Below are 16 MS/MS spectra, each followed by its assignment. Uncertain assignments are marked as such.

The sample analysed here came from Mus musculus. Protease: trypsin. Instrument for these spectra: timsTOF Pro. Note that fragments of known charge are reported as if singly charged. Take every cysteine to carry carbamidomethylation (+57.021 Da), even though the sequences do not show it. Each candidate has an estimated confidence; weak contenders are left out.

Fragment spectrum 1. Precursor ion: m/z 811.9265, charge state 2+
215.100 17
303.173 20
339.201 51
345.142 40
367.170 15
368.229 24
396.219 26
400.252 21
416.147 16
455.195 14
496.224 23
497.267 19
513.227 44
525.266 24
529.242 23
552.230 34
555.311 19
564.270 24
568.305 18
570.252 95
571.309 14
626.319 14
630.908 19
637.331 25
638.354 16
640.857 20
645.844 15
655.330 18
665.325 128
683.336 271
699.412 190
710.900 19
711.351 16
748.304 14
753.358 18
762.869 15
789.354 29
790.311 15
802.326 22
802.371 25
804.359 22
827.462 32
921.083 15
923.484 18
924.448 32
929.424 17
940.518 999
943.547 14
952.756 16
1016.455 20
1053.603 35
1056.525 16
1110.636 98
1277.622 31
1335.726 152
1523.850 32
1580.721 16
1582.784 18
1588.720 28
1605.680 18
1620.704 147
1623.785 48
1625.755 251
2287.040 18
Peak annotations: [(940.518, "y8"), (525.266, "b6"), (626.319, "b7 +T"), (683.336, "b8 +G"), (665.325, "b8-H2O")]
Rank 1: GPTPTATGPREAKPSR
Confidence: possible
Next best: nothing close

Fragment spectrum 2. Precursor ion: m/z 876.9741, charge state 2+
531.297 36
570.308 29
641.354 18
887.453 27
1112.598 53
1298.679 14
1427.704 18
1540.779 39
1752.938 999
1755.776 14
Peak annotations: [(531.297, "y5"), (887.453, "y8 +PCV"), (1112.598, "y10 +PK"), (1298.679, "y12 +DA"), (1427.704, "y13 +E"), (1540.779, "y14 +I"), (570.308, "b5"), (641.354, "b6 +A"), (1752.938, "p")]
Rank 1: LVIEDAPKPCVPVGMK
Confidence: probable
Next best: nothing close

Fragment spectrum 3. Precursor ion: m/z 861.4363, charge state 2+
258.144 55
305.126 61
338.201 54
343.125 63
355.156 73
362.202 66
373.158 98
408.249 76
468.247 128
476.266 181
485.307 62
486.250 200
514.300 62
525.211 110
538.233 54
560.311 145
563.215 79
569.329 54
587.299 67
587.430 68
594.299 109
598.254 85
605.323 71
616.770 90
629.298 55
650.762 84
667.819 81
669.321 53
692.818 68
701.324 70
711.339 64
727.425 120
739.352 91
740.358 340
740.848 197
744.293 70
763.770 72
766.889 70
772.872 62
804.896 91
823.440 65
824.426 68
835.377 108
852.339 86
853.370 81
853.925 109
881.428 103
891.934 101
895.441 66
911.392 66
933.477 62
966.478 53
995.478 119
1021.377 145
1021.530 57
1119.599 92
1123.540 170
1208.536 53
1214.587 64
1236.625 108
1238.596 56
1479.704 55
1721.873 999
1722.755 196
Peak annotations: [(476.266, "y4"), (881.428, "y7 +YNQ"), (995.478, "y8 +N"), (1123.540, "y9 +Q"), (1236.625, "y10 +L"), (486.250, "b4"), (258.144, "y2-H2O"), (587.299, "y5-NH3"), (355.156, "b3-H2O"), (468.247, "b4-H2O"), (823.440, "b7-H2O"), (824.426, "b7-NH3")]
Rank 1: DKEILQNYNQSLEK
Confidence: probable
Next best: nothing close

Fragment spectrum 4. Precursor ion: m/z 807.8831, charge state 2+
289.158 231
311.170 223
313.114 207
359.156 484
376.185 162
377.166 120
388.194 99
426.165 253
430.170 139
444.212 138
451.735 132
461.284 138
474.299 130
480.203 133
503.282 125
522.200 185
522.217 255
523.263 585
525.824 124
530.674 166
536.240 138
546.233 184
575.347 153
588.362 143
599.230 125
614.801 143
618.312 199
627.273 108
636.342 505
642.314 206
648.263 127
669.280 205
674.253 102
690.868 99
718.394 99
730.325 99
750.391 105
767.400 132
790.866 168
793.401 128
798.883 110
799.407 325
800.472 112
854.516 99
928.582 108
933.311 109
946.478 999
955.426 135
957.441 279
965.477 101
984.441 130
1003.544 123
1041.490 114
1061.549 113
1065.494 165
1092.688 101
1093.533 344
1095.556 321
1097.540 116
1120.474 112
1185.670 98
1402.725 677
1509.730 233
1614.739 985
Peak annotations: [(289.158, "y2 +NR"), (523.263, "y4 +FS"), (636.342, "y5 +L"), (799.407, "y6 +Y"), (946.478, "y7 +F"), (1093.533, "y8 +F"), (359.156, "b3 +DKD"), (522.217, "b4 +Y"), (669.280, "b5 +F"), (798.883, "p-H2O²⁺"), (426.165, "internal DYF")]
Rank 1: DKDYFFYLFSNR
Confidence: confident
Next best: nothing close

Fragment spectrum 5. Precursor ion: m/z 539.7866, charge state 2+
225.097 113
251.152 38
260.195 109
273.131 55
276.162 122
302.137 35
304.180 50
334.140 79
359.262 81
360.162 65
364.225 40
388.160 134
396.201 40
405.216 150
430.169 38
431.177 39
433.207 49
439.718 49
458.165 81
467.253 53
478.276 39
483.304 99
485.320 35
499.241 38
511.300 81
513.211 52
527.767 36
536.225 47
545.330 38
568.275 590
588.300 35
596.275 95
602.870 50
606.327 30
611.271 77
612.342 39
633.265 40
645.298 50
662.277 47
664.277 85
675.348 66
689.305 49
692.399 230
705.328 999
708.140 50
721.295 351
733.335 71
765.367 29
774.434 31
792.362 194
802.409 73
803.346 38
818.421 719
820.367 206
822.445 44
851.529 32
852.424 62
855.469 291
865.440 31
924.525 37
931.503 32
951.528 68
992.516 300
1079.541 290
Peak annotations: [(276.162, "y2 +TR"), (405.216, "y3 +E"), (568.275, "y4 +Y"), (705.328, "y5 +H"), (818.421, "y6 +L"), (931.503, "y7 +I"), (511.300, "b4")]
Rank 1: FILHYETR
Confidence: confident
Next best: nothing close

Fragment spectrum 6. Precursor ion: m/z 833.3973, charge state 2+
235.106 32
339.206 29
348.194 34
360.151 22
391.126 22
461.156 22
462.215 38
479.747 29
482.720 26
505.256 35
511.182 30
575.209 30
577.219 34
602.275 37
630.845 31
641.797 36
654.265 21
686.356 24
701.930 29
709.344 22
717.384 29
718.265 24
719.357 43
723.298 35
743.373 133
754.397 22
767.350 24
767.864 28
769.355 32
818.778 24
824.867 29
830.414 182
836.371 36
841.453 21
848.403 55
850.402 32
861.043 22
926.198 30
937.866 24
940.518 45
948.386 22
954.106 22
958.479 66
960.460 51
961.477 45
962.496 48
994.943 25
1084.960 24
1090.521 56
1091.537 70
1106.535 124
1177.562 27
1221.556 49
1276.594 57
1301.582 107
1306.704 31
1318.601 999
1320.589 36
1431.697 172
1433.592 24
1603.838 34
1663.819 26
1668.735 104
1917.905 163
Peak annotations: [(686.356, "y6"), (743.373, "y7 +G"), (830.414, "y8 +S"), (1106.535, "y10 +FE"), (1221.556, "y11 +D"), (1318.601, "y12 +P"), (1431.697, "y13 +L"), (235.106, "b2 +AY"), (348.194, "b3 +L"), (836.371, "b7"), (602.275, "y11-H2O²⁺"), (1301.582, "y12-NH3")]
Rank 1: AYLPDFESGSNNPVR
Confidence: confident
Next best: nothing close

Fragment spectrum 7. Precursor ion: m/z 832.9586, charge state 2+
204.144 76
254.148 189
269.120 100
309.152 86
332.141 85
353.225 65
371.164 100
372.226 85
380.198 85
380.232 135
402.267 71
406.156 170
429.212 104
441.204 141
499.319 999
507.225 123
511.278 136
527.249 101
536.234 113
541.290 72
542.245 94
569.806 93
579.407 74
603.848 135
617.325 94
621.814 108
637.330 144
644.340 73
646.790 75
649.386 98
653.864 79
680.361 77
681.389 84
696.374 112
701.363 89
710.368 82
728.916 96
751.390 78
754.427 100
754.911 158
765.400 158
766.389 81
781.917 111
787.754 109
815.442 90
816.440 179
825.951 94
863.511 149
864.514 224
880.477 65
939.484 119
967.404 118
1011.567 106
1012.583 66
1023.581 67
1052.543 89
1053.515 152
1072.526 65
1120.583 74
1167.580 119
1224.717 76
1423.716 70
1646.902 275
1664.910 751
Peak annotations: [(402.267, "y4"), (499.319, "y5 +P"), (863.511, "y8 +HNI"), (1224.717, "y11 +TIF"), (269.120, "b3 +NPG"), (441.204, "b5 +TA"), (542.245, "b6 +T"), (939.484, "b9 +IFH"), (1053.515, "b10 +N"), (527.249, "b10²⁺"), (710.368, "b14²⁺"), (603.848, "y11-H2O²⁺"), (637.330, "b7-H2O"), (701.363, "b14-H2O²⁺"), (751.390, "b15-NH3²⁺"), (254.148, "internal PGV"), (541.290, "internal PGTATI")]
Rank 1: NPGTATIFHNIPGVVK
Confidence: confident
Next best: nothing close

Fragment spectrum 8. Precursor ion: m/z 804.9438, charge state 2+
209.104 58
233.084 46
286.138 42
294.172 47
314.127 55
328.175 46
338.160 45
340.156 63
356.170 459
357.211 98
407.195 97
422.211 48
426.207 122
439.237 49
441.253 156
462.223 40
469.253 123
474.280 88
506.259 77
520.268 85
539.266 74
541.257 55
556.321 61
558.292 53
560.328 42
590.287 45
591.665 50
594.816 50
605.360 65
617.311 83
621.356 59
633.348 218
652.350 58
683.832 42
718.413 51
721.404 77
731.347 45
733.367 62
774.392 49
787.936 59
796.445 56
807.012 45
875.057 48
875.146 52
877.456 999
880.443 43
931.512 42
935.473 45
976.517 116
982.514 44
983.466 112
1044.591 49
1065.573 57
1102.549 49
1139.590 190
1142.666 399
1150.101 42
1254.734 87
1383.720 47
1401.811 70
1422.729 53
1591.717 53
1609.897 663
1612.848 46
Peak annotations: [(539.266, "y4"), (652.350, "y5 +I"), (877.456, "y7 +PQ"), (439.237, "y7²⁺"), (976.517, "y8 +V"), (1139.590, "y9 +Y"), (796.445, "p-NH3²⁺"), (357.211, "internal LSGV"), (407.195, "internal SGVY"), (617.311, "internal PQIFM")]
Rank 1: LLSGVYVPQIFMNK
Confidence: probable
Next best: nothing close

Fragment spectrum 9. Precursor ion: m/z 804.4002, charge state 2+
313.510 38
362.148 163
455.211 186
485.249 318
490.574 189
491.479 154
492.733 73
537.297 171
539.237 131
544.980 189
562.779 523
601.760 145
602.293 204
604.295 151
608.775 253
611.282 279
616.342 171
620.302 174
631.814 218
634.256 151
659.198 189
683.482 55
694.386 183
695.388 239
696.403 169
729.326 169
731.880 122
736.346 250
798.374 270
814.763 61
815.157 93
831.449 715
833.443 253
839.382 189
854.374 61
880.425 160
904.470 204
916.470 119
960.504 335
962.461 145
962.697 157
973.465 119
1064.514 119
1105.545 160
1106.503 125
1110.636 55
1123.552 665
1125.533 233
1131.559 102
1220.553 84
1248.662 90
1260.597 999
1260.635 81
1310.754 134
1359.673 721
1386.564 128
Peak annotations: [(694.386, "y6"), (831.449, "y7 +H"), (1123.552, "y9 +YE"), (1260.597, "y10 +H"), (1359.673, "y11 +V"), (485.249, "b4"), (1105.545, "y9-H2O")]
Rank 1: FTVHYEHGFTITR
Confidence: confident
Next best: nothing close

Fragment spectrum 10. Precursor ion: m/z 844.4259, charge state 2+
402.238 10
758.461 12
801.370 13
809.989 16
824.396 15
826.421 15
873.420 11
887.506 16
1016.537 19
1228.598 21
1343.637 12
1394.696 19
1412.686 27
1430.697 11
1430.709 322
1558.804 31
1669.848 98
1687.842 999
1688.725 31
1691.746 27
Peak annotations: [(758.461, "y7"), (887.506, "y8 +E"), (1016.537, "y9 +E"), (1430.709, "y13"), (1558.804, "y14 +K"), (801.370, "b7"), (1343.637, "b12"), (1228.598, "y11-H2O"), (1412.686, "y13-H2O")]
Rank 1: EKPSTEEEKEVGGLR
Confidence: probable
Next best: nothing close

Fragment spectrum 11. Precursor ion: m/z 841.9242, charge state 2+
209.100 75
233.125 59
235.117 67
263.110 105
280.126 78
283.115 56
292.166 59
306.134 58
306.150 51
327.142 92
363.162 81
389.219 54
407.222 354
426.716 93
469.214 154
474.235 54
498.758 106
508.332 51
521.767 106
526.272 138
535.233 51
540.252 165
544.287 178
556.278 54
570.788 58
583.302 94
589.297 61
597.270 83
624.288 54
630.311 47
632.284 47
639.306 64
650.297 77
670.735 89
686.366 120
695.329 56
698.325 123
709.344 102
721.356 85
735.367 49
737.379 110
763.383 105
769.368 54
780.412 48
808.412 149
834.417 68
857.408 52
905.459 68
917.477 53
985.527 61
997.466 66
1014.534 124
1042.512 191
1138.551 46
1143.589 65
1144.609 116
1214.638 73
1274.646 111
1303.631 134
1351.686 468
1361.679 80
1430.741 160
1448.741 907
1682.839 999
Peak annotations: [(407.222, "y3 +PYK"), (544.287, "y4 +H"), (686.366, "y6 +AA"), (985.527, "y8 +WL"), (1143.589, "y10 +GT"), (1214.638, "y11 +A"), (1351.686, "y12 +H"), (1448.741, "y13 +P"), (469.214, "b4"), (540.252, "b5 +A"), (597.270, "b6 +G"), (698.325, "b7 +T"), (292.166, "y2-H2O"), (389.219, "y3-H2O"), (526.272, "y4-H2O"), (1430.741, "y13-H2O"), (1682.839, "p")]
Rank 1: SFPHAGTWLAAHPYK
Confidence: confident
Next best: nothing close

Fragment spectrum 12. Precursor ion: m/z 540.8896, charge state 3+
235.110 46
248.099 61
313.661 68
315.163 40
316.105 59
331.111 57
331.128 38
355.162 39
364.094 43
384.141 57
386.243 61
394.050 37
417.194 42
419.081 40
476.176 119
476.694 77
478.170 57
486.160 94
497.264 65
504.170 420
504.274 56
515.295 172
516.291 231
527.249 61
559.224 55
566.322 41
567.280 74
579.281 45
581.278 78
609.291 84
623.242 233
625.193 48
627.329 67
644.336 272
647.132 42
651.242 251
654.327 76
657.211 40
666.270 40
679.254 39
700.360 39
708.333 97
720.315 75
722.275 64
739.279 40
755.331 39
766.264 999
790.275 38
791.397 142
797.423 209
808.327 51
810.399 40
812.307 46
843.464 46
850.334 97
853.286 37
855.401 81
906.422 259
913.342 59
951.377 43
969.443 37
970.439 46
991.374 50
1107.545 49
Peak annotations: [(766.264, "y7"), (331.128, "b3 +NSE"), (855.401, "b9")]
Rank 1: NSEGAADLPGCSDGDR
Confidence: possible
Next best: nothing close

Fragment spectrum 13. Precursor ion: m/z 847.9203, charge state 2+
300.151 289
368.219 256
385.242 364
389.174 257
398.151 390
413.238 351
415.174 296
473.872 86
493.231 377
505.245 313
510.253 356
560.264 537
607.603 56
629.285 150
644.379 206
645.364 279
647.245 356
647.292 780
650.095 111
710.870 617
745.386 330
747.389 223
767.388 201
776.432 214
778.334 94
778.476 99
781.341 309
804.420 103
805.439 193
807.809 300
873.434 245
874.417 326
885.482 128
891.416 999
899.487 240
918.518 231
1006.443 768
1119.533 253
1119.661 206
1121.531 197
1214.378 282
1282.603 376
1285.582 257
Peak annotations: [(560.264, "y4"), (647.292, "y5 +S"), (778.334, "y6 +M"), (891.416, "y7 +L"), (1006.443, "y8 +D"), (1119.533, "y9 +L"), (1282.603, "y10 +Y"), (300.151, "b3 +GLE"), (413.238, "b4 +L"), (804.420, "b7 +YLD"), (415.174, "y3-NH3"), (629.285, "y5-H2O"), (899.487, "b8-H2O"), (385.242, "a4")]
Rank 1: GLELYLDLMSQPCR
Confidence: confident
Next best: nothing close

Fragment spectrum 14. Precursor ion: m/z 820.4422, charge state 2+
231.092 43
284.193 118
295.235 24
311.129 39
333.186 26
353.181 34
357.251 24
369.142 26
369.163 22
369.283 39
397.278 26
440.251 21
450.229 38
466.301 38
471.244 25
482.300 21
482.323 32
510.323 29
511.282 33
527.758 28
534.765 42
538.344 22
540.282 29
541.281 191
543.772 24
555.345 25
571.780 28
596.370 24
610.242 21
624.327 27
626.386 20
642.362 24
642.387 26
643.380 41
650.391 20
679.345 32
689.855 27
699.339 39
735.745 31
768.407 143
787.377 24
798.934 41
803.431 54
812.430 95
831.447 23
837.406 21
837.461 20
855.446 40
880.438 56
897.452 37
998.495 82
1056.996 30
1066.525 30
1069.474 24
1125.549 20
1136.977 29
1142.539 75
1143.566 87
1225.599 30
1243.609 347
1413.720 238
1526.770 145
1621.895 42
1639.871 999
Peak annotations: [(333.186, "y3 +ASR"), (541.281, "y5 +AH"), (768.407, "y7 +QV"), (897.452, "y8 +E"), (998.495, "y9 +T"), (1142.539, "y11 +GS"), (571.780, "y11²⁺"), (1243.609, "y12 +T"), (1413.720, "y14 +GL"), (1526.770, "y15 +L"), (284.193, "b3 +LLG"), (397.278, "b4 +L"), (555.345, "b6 +TG"), (642.387, "b7 +S"), (689.855, "b14²⁺"), (880.438, "y8-NH3"), (534.765, "y10-NH3²⁺"), (1125.549, "y11-NH3"), (1225.599, "y12-H2O"), (369.283, "a4"), (1639.871, "p")]
Rank 1: LLGLTGSTEQVAHASR
Confidence: confident
Next best: nothing close

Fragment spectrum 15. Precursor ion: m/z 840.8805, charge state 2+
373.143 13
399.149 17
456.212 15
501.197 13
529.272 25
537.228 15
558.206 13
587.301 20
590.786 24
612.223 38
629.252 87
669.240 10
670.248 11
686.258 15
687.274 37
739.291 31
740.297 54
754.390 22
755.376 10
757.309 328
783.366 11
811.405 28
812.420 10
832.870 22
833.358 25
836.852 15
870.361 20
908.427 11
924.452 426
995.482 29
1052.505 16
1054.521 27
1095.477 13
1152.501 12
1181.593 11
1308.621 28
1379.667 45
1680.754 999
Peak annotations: [(924.452, "y6"), (1052.505, "y7 +Q"), (783.366, "y12²⁺"), (629.252, "b6"), (757.309, "b7 +Q"), (739.291, "b7-H2O"), (1680.754, "p")]
Rank 1: DAPEDTQYFLYYR
Confidence: probable
Next best: nothing close

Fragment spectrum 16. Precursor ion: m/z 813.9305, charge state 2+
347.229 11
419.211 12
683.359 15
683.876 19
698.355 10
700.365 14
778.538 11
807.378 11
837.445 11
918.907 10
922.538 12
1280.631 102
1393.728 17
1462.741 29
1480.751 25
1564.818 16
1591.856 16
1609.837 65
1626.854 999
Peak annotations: [(347.229, "y3 +ISK"), (700.365, "b7"), (837.445, "b8 +H"), (1280.631, "b12"), (1393.728, "b13 +I"), (1480.751, "b14 +S"), (698.355, "y13-H2O²⁺"), (683.359, "b7-NH3"), (1462.741, "b14-H2O"), (1626.854, "p")]
Rank 1: RGQVTGTHLTNDISK
Confidence: probable
Next best: nothing close